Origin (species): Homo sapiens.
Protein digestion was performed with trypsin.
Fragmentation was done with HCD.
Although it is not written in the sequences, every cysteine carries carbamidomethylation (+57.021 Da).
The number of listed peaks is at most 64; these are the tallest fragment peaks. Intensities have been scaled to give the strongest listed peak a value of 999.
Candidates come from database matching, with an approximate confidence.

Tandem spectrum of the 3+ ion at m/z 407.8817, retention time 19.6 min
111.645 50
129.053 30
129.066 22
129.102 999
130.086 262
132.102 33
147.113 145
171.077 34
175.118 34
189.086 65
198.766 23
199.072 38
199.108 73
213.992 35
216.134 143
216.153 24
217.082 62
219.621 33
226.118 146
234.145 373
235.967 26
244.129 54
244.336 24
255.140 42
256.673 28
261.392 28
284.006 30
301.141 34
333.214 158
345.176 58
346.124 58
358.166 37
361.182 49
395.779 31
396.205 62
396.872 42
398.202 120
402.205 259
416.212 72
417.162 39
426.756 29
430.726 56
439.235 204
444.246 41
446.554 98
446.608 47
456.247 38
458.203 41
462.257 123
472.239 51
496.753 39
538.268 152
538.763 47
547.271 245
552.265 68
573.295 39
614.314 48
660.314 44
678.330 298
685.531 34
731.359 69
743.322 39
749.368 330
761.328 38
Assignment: KTDKASEEVSK
Match confidence: near certain, 99%
Close rivals: n/a
PTMs: none
Molecular formula: C50H88N14O21
Monoisotopic mass: 1220.6248 Da
Mass error: -1.3 ppm
Source protein: Calcium-binding protein 39-like (CAB39L, Q9H9S4)
Organism: Homo sapiens
What each peak is:
mz,ion
147.113,y1
234.145,y2
333.214,y3
462.257,y4
678.330,y6
749.368,y7
439.235,y8²⁺
496.753,y9²⁺
547.271,y10²⁺
345.176,b3
538.268,b10²⁺
129.102,y1-H2O
130.086,y1-NH3
216.134,y2-H2O
444.246,y4-H2O
573.295,y5-H2O
660.314,y6-H2O
731.359,y7-H2O
430.726,y8-NH3²⁺
538.763,y10-NH3²⁺
456.247,b4-NH3
614.314,b6-NH3
402.205,precursor-NH3³⁺
189.086,internal-TD-CO
199.072,internal-TD-H2O
217.082,internal-TD
244.129,internal-DK
346.124,internal-SEE
416.212,internal-TDKA
417.162,internal-ASEE